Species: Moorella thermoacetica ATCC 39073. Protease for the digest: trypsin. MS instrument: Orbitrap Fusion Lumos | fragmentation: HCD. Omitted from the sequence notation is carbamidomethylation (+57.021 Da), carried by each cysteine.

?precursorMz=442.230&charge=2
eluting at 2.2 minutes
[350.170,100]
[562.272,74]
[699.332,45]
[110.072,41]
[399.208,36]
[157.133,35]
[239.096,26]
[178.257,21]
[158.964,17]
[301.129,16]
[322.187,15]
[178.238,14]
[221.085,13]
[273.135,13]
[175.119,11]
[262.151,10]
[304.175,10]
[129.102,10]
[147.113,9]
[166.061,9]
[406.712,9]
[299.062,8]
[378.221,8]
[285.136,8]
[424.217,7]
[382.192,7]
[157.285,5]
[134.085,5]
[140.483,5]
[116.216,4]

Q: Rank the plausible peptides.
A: AIHYHSR
Match probability: 0.99

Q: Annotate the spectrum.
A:
110.072,immonium H
157.133,a2
175.119,y1
262.151,y2
273.135,internal-HY-CO
301.129,internal-HY
304.175,b3-H2O
322.187,b3
350.170,y5++
399.208,y3
406.712,y6++
562.272,y4
699.332,y5

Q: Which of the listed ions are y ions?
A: y1, y2, y3, y4, y5 and y6.

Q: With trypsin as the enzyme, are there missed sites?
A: Zero.

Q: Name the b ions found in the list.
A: b3.